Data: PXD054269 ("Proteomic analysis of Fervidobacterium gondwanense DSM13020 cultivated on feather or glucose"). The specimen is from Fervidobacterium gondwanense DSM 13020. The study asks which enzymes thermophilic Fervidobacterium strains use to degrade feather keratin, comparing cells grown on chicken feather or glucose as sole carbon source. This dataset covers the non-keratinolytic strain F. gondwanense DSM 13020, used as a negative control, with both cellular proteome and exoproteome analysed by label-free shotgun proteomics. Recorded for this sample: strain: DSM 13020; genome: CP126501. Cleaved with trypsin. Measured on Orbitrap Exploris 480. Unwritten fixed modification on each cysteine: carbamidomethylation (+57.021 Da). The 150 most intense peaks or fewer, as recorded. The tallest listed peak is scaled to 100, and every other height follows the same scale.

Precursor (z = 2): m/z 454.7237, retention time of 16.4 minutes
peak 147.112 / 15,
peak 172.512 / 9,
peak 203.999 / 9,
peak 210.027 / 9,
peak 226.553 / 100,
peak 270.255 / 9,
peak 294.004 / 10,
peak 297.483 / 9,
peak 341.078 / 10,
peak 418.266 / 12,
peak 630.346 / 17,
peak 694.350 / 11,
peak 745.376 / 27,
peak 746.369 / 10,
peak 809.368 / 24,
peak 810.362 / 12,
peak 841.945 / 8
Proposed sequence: VDM(ox)ESAIK [very high, 99%]
Modified residues: oxidation on M3; Theoretical neutral mass: 907.4321 Da; Error: +0.8 ppm; Explained intensity: 35%; From protein: Carbohydrate ABC transporter substrate-binding protein, CUT1 family (SAMN02745226_01350, A0A1M7SYG6); Location: 397-404; Species: Fervidobacterium gondwanense
Matched peaks: 147.112 y1 | 418.266 y4 | 694.350 y6 | 809.368 y7 | 630.346 y6-CH4SO | 745.376 y7-CH4SO